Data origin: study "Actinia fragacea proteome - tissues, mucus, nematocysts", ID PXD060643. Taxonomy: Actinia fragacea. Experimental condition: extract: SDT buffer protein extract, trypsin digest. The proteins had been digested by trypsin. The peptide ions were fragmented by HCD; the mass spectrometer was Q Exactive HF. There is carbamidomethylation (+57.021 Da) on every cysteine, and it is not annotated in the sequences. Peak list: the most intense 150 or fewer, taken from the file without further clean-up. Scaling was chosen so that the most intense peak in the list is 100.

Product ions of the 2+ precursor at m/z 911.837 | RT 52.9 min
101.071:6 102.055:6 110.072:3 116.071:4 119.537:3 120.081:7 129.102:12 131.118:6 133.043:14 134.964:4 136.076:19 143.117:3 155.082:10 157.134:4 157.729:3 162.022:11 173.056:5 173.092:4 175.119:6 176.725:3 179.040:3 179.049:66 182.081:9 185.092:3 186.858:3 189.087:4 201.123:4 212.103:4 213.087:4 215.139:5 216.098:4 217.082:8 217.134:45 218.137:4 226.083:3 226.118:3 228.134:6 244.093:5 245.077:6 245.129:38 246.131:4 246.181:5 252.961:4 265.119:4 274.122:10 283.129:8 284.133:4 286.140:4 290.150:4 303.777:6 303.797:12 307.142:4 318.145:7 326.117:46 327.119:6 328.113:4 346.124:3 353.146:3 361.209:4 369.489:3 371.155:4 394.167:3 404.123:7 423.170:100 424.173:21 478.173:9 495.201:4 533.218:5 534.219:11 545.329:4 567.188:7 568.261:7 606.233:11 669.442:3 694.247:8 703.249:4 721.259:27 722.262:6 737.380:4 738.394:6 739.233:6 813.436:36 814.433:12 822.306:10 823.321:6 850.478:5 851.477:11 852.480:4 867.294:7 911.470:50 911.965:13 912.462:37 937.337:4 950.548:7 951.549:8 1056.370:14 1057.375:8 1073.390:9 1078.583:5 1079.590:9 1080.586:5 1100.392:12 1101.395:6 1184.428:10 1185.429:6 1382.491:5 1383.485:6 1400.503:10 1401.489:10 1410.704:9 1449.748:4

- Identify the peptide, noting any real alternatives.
  TDPGYCQDYGDQPFC
Reliability: 99%

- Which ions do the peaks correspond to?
  101.071: immonium Q, 120.081: immonium F, 133.043: immonium C(cam), 136.076: immonium Y, 179.049: y1, 189.087: a2, 217.082: b2, 286.140: a3, 318.145: int PGY, 326.117: y2, 327.119: y2 M+1, 353.146: b4-H2O, 371.155: b4, 404.123: int CQD, 423.170: y3, 424.173: y3 M+1, 478.173: int PGYC, 533.218: y4-H2O, 534.219: b5, 567.188: int YCQD, 606.233: int PGYCQ, 694.247: b6, 721.259: int PGYCQD, 722.262: int PGYCQD M+1, 822.306: b7, 937.337: b8, 1100.392: b9, 1101.395: b9 M+1, 1382.491: b12-H2O, 1383.485: b12-NH3, 1400.503: b12

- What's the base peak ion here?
  m/z: 423.170 | Ion: y3 | Description: the last 3 residues (PFC), charge 1+

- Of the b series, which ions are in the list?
  b2, b4, b5, b6, b7, b8, b9 and b12.

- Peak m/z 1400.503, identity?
  m/z 1400.503 is identified as b12, representing the first 12 residues (TDPGYCQDYGDQ), charge 1+.

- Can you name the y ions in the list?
  y1, y2 and y3.